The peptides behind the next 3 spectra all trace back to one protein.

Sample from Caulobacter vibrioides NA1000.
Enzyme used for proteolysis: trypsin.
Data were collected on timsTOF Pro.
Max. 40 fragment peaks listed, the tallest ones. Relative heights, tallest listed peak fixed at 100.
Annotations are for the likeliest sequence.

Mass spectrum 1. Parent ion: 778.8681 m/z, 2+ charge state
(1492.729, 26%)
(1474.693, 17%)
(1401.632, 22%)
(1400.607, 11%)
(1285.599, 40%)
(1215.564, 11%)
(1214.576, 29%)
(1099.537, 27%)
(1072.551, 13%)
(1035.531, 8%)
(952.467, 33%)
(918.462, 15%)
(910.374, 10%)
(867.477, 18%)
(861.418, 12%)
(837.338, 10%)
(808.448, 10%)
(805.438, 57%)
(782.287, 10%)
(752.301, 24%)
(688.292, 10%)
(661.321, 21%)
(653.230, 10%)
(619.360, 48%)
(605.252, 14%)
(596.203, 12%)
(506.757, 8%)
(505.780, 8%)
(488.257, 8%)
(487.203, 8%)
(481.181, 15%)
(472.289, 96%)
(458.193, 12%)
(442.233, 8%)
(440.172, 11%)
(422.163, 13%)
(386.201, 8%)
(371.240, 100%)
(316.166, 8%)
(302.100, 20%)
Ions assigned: 371.240 -> y3, 472.289 -> y4, 619.360 -> y5, 805.438 -> y6, 952.467 -> y7, 1099.537 -> y8, 1214.576 -> y9, 1285.599 -> y10, 1400.607 -> y11, 458.193 -> b5, 605.252 -> b6, 752.301 -> b7, 440.172 -> b5-H2O, 688.292 -> b7-CH4SO, 302.100 -> int. DAD
Best candidate: GVDADFM[+15.9949]WFTPVR, 0.99

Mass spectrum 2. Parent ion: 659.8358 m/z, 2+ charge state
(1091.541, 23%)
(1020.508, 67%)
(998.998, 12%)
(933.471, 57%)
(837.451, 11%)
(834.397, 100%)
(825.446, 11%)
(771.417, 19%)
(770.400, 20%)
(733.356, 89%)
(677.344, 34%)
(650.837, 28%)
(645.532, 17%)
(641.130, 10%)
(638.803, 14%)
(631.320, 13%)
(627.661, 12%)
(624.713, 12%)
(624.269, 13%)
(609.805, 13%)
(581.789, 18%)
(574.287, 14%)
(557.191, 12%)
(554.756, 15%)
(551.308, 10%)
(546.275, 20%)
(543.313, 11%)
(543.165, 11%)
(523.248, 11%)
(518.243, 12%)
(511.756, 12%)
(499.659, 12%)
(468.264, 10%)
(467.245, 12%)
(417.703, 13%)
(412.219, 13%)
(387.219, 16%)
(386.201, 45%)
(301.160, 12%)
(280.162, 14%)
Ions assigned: 733.356 -> y7, 834.397 -> y8, 417.703 -> y8(2+), 933.471 -> y9, 467.245 -> y9(2+), 1020.508 -> y10, 1091.541 -> y11, 546.275 -> y11(2+), 581.789 -> y12(2+), 631.320 -> y13(2+), 386.201 -> b5, 770.400 -> y8-CH4SO, 650.837 -> p-H2O(2+)
Best candidate: GVAASVTGPLM[+15.9949]GDK, 0.99

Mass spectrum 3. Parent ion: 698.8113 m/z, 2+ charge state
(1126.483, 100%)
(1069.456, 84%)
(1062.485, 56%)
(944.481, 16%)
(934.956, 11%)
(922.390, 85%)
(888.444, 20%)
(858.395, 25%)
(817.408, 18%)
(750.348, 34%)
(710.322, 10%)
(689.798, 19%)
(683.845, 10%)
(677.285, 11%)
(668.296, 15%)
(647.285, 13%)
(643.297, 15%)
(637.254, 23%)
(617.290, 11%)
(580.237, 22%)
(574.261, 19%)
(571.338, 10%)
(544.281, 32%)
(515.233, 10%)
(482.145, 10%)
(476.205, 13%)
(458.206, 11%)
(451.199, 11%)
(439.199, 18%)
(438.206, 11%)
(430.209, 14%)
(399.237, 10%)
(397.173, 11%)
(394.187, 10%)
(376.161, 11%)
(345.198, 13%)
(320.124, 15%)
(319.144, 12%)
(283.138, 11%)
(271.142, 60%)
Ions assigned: 451.199 -> y3, 580.237 -> y4, 637.254 -> y5, 750.348 -> y6, 922.390 -> y8, 1069.456 -> y9, 1126.483 -> y10, 271.142 -> b3, 647.285 -> b7, 858.395 -> y8-CH4SO, 1062.485 -> y10-CH4SO, 458.206 -> b5-NH3, 515.233 -> b6-NH3, 689.798 -> p-H2O(2+), 320.124 -> int. FGD
Best candidate: NGVGFGDLGEM[+15.9949]ER, 0.99

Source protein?
TonB-dependent receptor (CCNA_03444, A0A0H3CDA5).

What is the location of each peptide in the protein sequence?
NGVGFGDLGEMER (125-137), GVAASVTGPLMGDK (184-197), GVDADFMWFTPVR (659-671).

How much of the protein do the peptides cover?
Coverage = 40/837 residues = 5%.